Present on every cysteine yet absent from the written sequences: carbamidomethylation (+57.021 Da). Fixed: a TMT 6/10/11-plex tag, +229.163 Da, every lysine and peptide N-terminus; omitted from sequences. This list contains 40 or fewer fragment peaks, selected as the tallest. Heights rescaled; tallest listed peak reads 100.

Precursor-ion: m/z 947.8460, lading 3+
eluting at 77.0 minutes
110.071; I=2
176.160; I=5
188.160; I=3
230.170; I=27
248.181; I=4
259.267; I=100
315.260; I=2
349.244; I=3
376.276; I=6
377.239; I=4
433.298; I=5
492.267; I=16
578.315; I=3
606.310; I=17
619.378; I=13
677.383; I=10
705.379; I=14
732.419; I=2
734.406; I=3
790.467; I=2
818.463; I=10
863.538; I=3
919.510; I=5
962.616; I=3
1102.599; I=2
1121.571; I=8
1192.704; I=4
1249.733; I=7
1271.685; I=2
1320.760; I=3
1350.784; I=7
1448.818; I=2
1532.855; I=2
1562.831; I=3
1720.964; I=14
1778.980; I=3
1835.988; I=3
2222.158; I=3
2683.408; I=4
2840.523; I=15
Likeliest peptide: FN(+0.98)NVLTSN(+0.98)GAEITGTKDWGK, very likely
Modifications: deamidation on N2 and deamidation on N8
Calculated monoisotopic mass: 2840.5165 Da
Error: -0.1 ppm
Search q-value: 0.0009
Protein: Small ribosomal subunit protein bS6 (rpsF, P21468)
Organism: Bacillus subtilis
Precursor neutral mass: 2840.516 Da
Order taken from the database: G9-I12, T15-K16
Ion assignments: y1 at 376.276; y2 at 433.298; y3 at 619.378; y4 at 734.406; y6 at 1192.704; y7 at 1249.733; y8 at 1350.784; y12 at 1720.964; y13 at 1835.988; b1 at 377.239; b2 at 492.267; b3 at 606.310; b4 at 705.379; b5 at 818.463; b6 at 919.510; b8 at 1121.571; a1 at 349.244; a3 at 578.315; a4 at 677.383; a5 at 790.467; tag ion at 230.170

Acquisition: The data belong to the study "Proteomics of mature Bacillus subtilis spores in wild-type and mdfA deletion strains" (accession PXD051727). The sample comes from Bacillus subtilis PY79. Sample conditions: strain: PY79; material: mature spores; extract: high pH reversed-phase peptide fraction; fraction: 5. Protein digestion was performed with trypsin. What were the spectra measured on? Orbitrap Fusion.